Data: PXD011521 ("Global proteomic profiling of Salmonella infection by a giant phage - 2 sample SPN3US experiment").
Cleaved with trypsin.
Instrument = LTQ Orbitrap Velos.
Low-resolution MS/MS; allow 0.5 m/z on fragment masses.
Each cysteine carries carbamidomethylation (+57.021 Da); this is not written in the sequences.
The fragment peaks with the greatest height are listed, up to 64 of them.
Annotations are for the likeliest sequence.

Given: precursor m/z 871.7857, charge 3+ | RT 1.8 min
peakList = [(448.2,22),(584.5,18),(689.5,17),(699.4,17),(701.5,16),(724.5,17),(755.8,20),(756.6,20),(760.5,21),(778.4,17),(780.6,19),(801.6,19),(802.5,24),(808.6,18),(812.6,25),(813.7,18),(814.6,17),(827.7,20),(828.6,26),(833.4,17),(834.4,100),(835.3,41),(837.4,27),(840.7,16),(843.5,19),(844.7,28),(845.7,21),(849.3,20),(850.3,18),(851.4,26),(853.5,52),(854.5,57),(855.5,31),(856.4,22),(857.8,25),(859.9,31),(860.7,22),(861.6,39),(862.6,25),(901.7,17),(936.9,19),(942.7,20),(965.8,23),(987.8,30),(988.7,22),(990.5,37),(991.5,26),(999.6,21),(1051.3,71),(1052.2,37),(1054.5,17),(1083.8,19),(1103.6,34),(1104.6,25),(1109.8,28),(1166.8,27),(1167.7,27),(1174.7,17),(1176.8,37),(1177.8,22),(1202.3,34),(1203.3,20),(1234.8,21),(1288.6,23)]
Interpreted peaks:
| m/z | ion |
|---|---|
| 448.2 | y4 |
| 689.5 | y6 |
| 760.5 | y7 |
| 861.6 | y8 |
| 990.5 | y9 |
| 1103.6 | y10 |
| 1174.7 | y11 |
| 1288.6 | y12 |
| 780.6 | y15(2+) |
| 901.7 | y17(2+) |
| 936.9 | y18(2+) |
| 987.8 | y19(2+) |
| 1166.8 | y22(2+) |
| 1202.3 | y23(2+) |
| 834.4 | y24(3+) |
| 1054.5 | b10 |
| 755.8 | b15(2+) |
| 1083.8 | b21(2+) |
| 1176.8 | b23(2+) |
| 843.5 | y8-18 |
| 724.5 | b7-17 |
| 701.5 | y13(2+) or y20(3+) |
| 812.6 | b8 or b16(2+) |
| 862.6 | y8+i |
| 991.5 | y9+i |
| 1104.6 | y10+i |
ID: LPADDKTAIESALNALETALKGEDK (99%)
PTMs: none
Elemental formula: C112H189N29O42
Theoretical neutral mass: 2612.3545 Da
Cleavages seen: 16 of 24
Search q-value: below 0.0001
Order not shown by the fragments: D4-K6, I9-E10, S11-L13, L20-K21, G22-E23, D24-K25